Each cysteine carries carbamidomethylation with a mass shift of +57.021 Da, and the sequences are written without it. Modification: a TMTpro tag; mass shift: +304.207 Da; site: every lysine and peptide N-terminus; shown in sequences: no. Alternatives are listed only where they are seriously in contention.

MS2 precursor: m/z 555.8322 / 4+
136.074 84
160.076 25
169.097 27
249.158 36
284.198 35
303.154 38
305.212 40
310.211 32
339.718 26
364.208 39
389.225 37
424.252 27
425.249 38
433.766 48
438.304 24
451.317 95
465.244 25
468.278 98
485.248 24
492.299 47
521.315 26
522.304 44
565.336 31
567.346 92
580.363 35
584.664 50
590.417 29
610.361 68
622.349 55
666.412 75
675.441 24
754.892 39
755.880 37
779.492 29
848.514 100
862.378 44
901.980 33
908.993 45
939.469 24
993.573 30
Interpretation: YVVLSYLGLLSQEK (confidence 0.90)
Formula: C92[13C]14H172N18[15N]4O28; Calculated mass: 2219.3063 Da; Error: -2.9 ppm; Share of listed intensity explained: 41%; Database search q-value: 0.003; Protein match: Bcl-2-like protein 13 (BCL2L13, Q9BXK5); Protein positions: 17-30; Taxon: Homo sapiens
Matched peaks:
* 136.074 = imm Y
* 284.198 = internal LGL
* 305.212 = tag ion
* 389.225 = y4-H2O^2+
* 451.317 = y1
* 468.278 = b1
* 567.346 = b2
* 580.363 = y2
* 666.412 = b3
* 779.492 = b4
* 848.514 = b5-H2O

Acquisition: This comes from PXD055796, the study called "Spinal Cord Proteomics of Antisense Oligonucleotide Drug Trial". This sample is of Homo sapiens origin. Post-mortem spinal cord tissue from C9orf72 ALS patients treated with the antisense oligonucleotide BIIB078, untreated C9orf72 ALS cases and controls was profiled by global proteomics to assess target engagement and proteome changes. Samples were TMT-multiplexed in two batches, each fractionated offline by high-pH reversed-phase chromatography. Recorded for this sample: run type: fraction series; material: spinal cord tissue; extract: high-pH reversed-phase peptide fraction; fraction: 56. Proteolysis: trypsin. For these measurements the instrument was Orbitrap Astral and fragmentation was done by HCD.